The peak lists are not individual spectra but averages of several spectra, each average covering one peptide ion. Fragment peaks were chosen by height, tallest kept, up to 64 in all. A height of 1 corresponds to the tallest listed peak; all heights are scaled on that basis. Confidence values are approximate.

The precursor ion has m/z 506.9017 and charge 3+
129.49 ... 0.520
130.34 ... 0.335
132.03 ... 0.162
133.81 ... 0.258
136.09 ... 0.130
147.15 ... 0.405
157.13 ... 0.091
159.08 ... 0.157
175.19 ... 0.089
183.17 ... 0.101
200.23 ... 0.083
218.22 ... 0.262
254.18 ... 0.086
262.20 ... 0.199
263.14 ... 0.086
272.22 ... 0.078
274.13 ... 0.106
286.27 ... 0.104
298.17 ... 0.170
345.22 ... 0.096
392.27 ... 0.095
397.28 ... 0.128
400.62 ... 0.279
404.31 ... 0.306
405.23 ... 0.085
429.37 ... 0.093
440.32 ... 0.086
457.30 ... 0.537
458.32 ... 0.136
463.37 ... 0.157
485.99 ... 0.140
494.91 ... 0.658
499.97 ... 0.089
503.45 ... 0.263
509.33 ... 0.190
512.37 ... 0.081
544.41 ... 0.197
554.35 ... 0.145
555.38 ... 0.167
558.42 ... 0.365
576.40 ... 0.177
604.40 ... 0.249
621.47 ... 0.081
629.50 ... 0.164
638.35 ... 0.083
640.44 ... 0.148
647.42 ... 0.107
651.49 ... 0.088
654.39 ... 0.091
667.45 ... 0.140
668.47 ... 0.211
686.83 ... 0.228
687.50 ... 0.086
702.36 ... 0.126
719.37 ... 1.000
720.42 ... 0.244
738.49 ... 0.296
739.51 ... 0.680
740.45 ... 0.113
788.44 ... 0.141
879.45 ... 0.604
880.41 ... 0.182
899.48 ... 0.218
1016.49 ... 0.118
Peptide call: RDAGGFDC(cam)HVWAK
Est. probability: 0.99
Modifications: carbamidomethylation on C8; Monoisotopic mass: 1517.6834 Da; Bonds covered: 9 of 12
Peak identities: 147.15 y1, 218.22 y2, 404.31 y3, 503.45 y4, 640.44 y5, 272.22 b2, 457.30 b5, 604.40 b6, 719.37 b7, 879.45 b8, 1016.49 b9, 558.42 b10^2, 651.49 b11^2, 686.83 b12^2, 200.23 y2-H2O, 254.18 b2-H2O, 499.97 b9-H2O^2, 440.32 b8^2 or b5-NH3, 159.08 immonium W, 405.23 y3 13C, 720.42 b7 13C, 880.41 b8 13C

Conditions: The sample material stems from Zea mays. Peptides were fragmented with HCD. Fragments were measured at unit resolution, so match them within 0.5 m/z.